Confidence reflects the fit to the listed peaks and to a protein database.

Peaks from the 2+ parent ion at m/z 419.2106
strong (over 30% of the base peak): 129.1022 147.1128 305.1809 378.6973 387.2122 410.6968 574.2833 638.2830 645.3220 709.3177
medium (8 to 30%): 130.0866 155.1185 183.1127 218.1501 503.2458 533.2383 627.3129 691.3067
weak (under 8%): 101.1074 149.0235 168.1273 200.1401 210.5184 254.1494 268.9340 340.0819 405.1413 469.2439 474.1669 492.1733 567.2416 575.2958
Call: KAAM(ox)DSAK (confident)
PTMs: oxidation on M4
Elemental formula: C33H60N10O13S
Calculated monoisotopic mass: 836.4062 Da
Backbone bonds with an ion: 6 of 7
Observed mass: 836.407 Da
Residues whose order the peaks leave open: M4-D5
Interpreted peaks: 147.1128 [y1], 218.1501 [y2], 305.1809 [y3], 567.2416 [y5], 638.2830 [y6], 709.3177 [y7], 200.1401 [b2], 533.2383 [b5], 691.3067 [b7], 129.1022 [y1-18], 130.0866 [y1-17], 503.2458 [y5-64], 574.2833 [y6-64], 645.3220 [y7-64], 183.1127 [b2-17], 254.1494 [b3-17], 469.2439 [b5-64], 627.3129 [b7-64], 101.1074 [a1], 387.2122 [prec-64(2+)], 410.6968 [prec-17(2+)], 405.1413 [internal AAM(ox)D]

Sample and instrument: Source species: Akkermansia muciniphila ATCC BAA-835. Cell pellets lysed by sonication in Tris buffer, proteins reduced, alkylated and trypsin digested; peptides analysed by nanoLC-MS/MS on an nLC1000 with an Orbitrap Exploris 480. Conditions of this sample: strain: MucT (ATCC BAA-835); material: cells; medium: basal medium; treatment: vehicle control; time: 21 h. The protease used was trypsin. Run on Orbitrap Exploris 480, fragmented with HCD.